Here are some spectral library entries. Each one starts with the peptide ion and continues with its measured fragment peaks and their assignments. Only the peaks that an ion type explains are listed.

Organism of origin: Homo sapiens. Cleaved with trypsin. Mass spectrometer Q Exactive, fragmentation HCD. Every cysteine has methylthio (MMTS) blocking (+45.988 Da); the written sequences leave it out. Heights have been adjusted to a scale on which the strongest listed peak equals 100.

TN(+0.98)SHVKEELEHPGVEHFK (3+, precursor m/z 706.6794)
```text
{147.11, 25} (y1)
{225.10, 11} (internal SH)
{294.18, 27} (y2)
{407.22, 31} (y7^2+)
{431.24, 14} (y3)
{441.17, 11} (b4)
{475.75, 11} (y8^2+)
{520.25, 13} (b9^2+)
{540.24, 22} (b5)
{605.64, 10} (y15^3+)
{605.98, 16} (y15^3+ iso1)
{634.66, 37} (y16^3+)
{644.31, 12} (b11-H2O^2+)
{653.31, 43} (b11^2+)
{667.32, 15} (internal PGVEHF)
{673.00, 15} (y17^3+)
{700.68, 28} (p-H2O^3+)
{716.37, 13} (y6)
{789.90, 24} (y13^2+)
{813.43, 100} (y7)
{839.43, 18} (y14^2+)
{844.40, 18} (b15^2+)
{912.93, 19} (b16^2+)
{1168.56, 49} (b10)
{1305.61, 10} (b11)
```
Confidence: fairly confident, 95%